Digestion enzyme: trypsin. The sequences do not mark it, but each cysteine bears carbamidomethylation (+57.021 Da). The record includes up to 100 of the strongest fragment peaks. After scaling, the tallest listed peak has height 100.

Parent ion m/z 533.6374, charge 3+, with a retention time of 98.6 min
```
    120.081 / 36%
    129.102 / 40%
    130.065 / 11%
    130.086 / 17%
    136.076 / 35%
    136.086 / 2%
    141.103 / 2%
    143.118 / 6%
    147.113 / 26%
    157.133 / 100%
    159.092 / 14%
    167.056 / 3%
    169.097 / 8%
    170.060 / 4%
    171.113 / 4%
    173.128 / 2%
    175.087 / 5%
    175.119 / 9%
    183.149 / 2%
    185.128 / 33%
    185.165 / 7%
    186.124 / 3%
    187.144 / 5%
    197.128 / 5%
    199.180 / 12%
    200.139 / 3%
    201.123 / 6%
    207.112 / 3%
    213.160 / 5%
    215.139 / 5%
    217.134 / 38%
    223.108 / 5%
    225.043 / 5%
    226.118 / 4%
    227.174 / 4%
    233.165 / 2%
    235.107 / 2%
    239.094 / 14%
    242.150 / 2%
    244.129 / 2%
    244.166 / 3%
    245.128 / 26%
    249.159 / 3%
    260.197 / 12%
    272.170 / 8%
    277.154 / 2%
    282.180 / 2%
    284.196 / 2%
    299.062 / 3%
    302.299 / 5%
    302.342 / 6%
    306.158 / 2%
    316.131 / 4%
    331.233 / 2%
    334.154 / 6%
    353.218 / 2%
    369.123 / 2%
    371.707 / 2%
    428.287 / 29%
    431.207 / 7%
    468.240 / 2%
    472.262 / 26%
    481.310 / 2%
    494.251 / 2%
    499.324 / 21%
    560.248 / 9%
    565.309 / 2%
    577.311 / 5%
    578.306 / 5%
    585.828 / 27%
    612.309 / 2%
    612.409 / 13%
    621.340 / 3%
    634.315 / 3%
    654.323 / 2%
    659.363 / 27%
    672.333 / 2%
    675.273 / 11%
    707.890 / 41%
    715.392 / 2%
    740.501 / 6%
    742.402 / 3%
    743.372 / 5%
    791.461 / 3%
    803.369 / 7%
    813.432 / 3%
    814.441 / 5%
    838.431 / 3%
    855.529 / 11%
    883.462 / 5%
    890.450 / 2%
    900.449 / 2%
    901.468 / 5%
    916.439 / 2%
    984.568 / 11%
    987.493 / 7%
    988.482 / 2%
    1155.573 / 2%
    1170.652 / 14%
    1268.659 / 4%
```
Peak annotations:
147.11  y1
260.20  y2
331.23  y3
428.29  y4
499.32  y5
612.41  y6
740.50  y7
855.53  y8
984.57  y9
1170.65  y10
585.83  y10²⁺
659.36  y11²⁺
707.89  y12²⁺
472.26  y12³⁺
185.13  b2
282.18  b3
987.49  b8
494.25  b8²⁺
1268.66  b11
129.10  y1-H2O
130.09  y1-NH3
577.31  b10-H2O²⁺
157.13  a2
141.10  internal AP-CO
169.10  internal AP
217.13  internal PF-CO
244.13  internal DK
245.13  internal PF
306.16  internal FW-CO
316.13  internal WE
334.15  internal FW
353.22  internal IAPA
431.21  internal PFW
560.25  internal PFWE
675.27  internal PFWED
803.37  internal PFWEDK
120.08  imm(F)
159.09  imm(W)
Interpretation: ALPFWEDKIAPALK, very strong, 99%
Modifications: none | Matched intensity: 70% | Bond coverage: 12 of 13 | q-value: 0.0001